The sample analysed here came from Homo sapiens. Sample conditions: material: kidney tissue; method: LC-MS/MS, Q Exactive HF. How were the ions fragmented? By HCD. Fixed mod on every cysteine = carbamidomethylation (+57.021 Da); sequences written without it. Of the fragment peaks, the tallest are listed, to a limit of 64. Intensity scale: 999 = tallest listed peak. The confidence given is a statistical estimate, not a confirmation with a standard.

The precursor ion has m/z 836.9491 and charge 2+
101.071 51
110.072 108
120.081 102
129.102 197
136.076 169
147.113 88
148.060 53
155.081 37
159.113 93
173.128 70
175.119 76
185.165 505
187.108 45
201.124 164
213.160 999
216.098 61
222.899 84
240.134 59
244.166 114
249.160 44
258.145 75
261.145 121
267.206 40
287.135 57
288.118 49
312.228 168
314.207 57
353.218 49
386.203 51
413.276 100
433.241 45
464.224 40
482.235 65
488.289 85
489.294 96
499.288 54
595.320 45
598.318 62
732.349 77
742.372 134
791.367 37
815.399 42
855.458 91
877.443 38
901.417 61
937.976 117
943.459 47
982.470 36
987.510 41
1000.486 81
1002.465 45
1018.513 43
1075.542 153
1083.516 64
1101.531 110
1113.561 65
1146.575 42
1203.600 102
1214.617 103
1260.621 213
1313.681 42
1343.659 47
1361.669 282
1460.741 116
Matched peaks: y1 +E 148.060, y2 +L 261.145, y5 +HTV 598.318, y7 +GS 742.372, y8 +I 855.458, y9 +Y 1018.513, y10 +G 1075.542, y11 +A 1146.575, y12 +G 1203.600, y13 +G 1260.621, y14 +T 1361.669, y15 +V 1460.741, b2 +VL 213.160, b3 +V 312.228, b4 +T 413.276, b14 1313.681, y14-H2O 1343.659, a2 185.165, VT-CO internal 173.128, VT internal 201.124, TGG internal 216.098, VTG-H2O internal 240.134, VTG internal 258.145, TGGA internal 287.135, LVT internal 314.207, immonium H 110.072, immonium Y 136.076
Top hit: VLVTGGAGYIGSHTVLE
Posterior probability: 99%
Modifications: none
Formula: C75H121N19O24
Error: +0.3 ppm
Bonds covered: 13 of 16
Protein: UDP-glucose 4-epimerase (GALE, Q14376)
Residues: 5-21
Precursor neutral mass: 1671.884 Da
Residues the ladder does not order: V1-L2, G11-S12, H13-T14